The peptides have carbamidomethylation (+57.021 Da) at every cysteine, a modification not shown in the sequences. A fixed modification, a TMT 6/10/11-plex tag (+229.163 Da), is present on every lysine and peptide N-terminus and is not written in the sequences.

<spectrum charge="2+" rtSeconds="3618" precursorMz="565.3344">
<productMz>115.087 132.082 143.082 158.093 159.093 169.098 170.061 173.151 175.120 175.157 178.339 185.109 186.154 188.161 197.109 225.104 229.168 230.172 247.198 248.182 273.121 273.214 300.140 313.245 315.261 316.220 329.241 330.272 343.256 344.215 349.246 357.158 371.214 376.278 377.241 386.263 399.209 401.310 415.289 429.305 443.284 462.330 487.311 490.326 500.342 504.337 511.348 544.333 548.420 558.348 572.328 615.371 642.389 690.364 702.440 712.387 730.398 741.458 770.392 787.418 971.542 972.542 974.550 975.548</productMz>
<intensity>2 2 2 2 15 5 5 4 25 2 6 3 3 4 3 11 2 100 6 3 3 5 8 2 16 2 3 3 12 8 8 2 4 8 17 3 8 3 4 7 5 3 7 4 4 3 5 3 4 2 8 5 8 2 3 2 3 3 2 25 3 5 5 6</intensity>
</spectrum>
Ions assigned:
158.093 y1-17
175.120 y1
230.172 whole tag
273.121 y2-17
300.140 internal-PAM
315.261 a1
343.256 b1
399.209 internal-PAMV
511.348 b3
642.389 b4
690.364 y6
741.458 b5
770.392 y7-17
787.418 y7
Peptide call: IPAMVVDR - confident, 99%
Error: +1.3 ppm; Intensity explained: 48%; Precursor neutral mass: 1128.654 Da; Order not fixed by the main ion series: V6-D7

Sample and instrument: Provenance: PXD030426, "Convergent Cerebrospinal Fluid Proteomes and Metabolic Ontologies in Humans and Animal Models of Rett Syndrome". The study's record names Homo sapiens and Rattus norvegicus. The study compares proteomes of wild type and Mecp2 knockout rat cortex, hippocampus and cerebrospinal fluid at postnatal day 25, cerebrospinal fluid of Rett syndrome patients before and after recombinant IGF-1 treatment, and LUHMES neurons carrying Mecp2 knockout or disease-associated point mutations. Tissue and cell samples were TMT-labelled; cerebrospinal fluid was measured label-free. Only two TMT pooled runs are deposited here. Peptides were produced with trypsin as the protease. Mass spectrometer: Orbitrap Fusion Lumos. Fragmentation method: HCD.